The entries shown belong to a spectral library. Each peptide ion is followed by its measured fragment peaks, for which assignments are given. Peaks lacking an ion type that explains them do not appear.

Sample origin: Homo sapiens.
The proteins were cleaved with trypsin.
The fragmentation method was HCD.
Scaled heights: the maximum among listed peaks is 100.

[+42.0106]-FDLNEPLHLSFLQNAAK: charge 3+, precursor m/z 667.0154
BEGIN PEAKS
- 101.070=5 = immonium Q
- 110.071=22 = immonium H
- 120.081=33 = immonium F
- 129.102=10 = y1-18
- 130.086=8 = y1-17
- 147.113=14 = y1
- 162.092=100 = a1
- 200.139=5 = y2-18
- 201.123=8 = y2-17
- 216.098=5 = int(NE-28)
- 218.150=12 = y2
- 228.134=7 = int(LN)
- 229.118=6 = int(DL)
- 244.093=7 = int(NE)
- 277.119=29 = a2
- 287.103=9 = b2-18
- 289.188=7 = y3
- 305.114=59 = b2
- 341.146=5 = int(NEP)
- 348.204=6 = int(PLH)
- 357.178=5 = int(LNE)
- 386.207=3 = y4-17
- 403.233=8 = y4
- 418.199=7 = b3
- 531.293=6 = y5
- 532.236=4 = b4
- 564.812=14 = y10^2
- 669.879=24 = y12^2
- 725.400=10 = y13-18^2
- 791.424=27 = y14^2
- 847.970=21 = y15^2
- 878.478=27 = y8
- 905.479=15 = y16^2
- 991.559=20 = y9
- 1241.720=5 = y11
END PEAKS
Posterior probability: 99%

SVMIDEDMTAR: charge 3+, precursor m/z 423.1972
BEGIN PEAKS
- 158.094=5 = y1-17
- 159.114=87 = a2
- 175.120=34 = y1
- 187.109=36 = b2
- 217.138=57 = int(MI-28)
- 245.077=7 = int(DE)
- 245.133=9 = int(MI)
- 246.157=33 = y2
- 318.150=26 = b3
- 347.206=100 = y3
- 360.105=7 = int(DED)
- 360.160=11 = int(MID)
- 478.248=48 = y4
- 593.275=25 = y5
- 819.339=12 = y7-18
- 837.346=26 = y7
END PEAKS
Posterior probability: 99%

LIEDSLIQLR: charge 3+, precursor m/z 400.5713
BEGIN PEAKS
- 158.092=9 = y1-17
- 173.128=4 = int(SL-28)
- 175.119=25 = y1
- 199.181=28 = a2
- 201.124=4 = int(SL)
- 203.065=2 = int(DS)
- 214.155=1 = int(IQ-28)
- 215.139=2 = int(IE-28)
- 227.067=3 = int(ED-18)
- 227.175=13 = b2
- 242.149=6 = int(IQ)
- 243.133=2 = int(IE)
- 245.077=1 = int(ED)
- 265.178=5 = y4^2
- 271.177=6 = y2-17
- 288.204=20 = y2
- 296.197=7 = int(SLI-18)
- 314.099=15 = int(EDS-18)
- 314.208=4 = int(SLI)
- 332.109=7 = int(EDS)
- 356.218=2 = b3
- 358.160=6 = int(IED)
- 398.251=11 = y3-18
- 416.262=100 = y3
- 445.192=8 = int(IEDS)
- 471.247=2 = b4
- 529.346=62 = y4
- 530.279=5 = a5
- 540.267=11 = b5-18
- 558.276=13 = b5
- 671.366=2 = b6
- 729.463=2 = y6
- 844.493=5 = y7
- 973.539=2 = y8
END PEAKS
Posterior probability: 99%

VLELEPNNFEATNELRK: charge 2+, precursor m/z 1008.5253
BEGIN PEAKS
- 147.113=4 = y1
- 185.165=22 = a2
- 212.103=4 = int(PN)
- 213.160=40 = b2
- 215.139=7 = int(LE-28)
- 225.124=6 = int(LE-18)
- 243.134=23 = int(LE)
- 342.203=60 = b3
- 354.166=5 = int(ELE-18)
- 356.218=7 = int(LEL)
- 372.177=12 = int(ELE)
- 416.298=6 = y3
- 427.292=6 = a4
- 455.287=16 = b4
- 485.261=11 = int(LELE)
- 556.334=7 = a5
- 584.329=10 = b5
- 659.387=5 = y5
- 708.352=7 = y12-17^2
- 716.863=57 = y12^2
- 760.431=8 = y6
- 772.377=6 = y13-18^2
- 772.879=7 = y13-17^2
- 781.383=4 = y13^2
- 781.886=5 = y13^2+i
- 831.469=12 = y7
- 837.927=6 = y14^2
- 902.447=6 = y15^2
- 960.512=14 = y8
- 1000.016=6 = precursor-17^2
- 1000.523=9 = precursor-17^2+i
- 1107.581=9 = y9
- 1221.625=6 = y10
- 1335.666=4 = y11
- 1415.692=10 = y12-17
- 1432.719=100 = y12
- 1561.765=14 = y13
END PEAKS
Posterior probability: 99%